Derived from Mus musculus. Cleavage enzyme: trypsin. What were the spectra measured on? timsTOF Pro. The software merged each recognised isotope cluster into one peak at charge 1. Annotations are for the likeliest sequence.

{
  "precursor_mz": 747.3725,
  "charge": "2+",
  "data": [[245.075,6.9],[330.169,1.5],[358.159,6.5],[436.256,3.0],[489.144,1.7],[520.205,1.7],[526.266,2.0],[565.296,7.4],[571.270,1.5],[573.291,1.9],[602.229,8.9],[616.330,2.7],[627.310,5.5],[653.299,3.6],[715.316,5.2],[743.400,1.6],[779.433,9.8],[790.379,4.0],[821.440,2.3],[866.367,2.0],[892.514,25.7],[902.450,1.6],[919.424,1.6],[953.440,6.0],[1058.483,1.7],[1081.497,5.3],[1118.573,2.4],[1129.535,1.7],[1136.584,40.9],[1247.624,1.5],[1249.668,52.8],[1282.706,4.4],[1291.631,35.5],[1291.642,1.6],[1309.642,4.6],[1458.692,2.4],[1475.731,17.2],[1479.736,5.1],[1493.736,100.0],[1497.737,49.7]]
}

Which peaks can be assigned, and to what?
mz,ion
436.256,y4
565.296,y5 +E
779.433,y6 +K(+86.04)
892.514,y7 +L
1136.584,y9 +DE
1249.668,y10 +L
245.075,b2 +DE
358.159,b3 +L
602.229,b5 +DE
715.316,b6 +L
1058.483,b8 +K(+86.04)E
1129.535,b9 +A
1118.573,y9-H2O
616.330,y10-H2O^2
330.169,a3
1493.736,precursor

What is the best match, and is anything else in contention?
DELDELK(+86.04)EAFAK
Certainty: very likely, 90%

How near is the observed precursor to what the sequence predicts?
Using the theoretical m/z of 747.3721, one obtains an error of +0.5 ppm.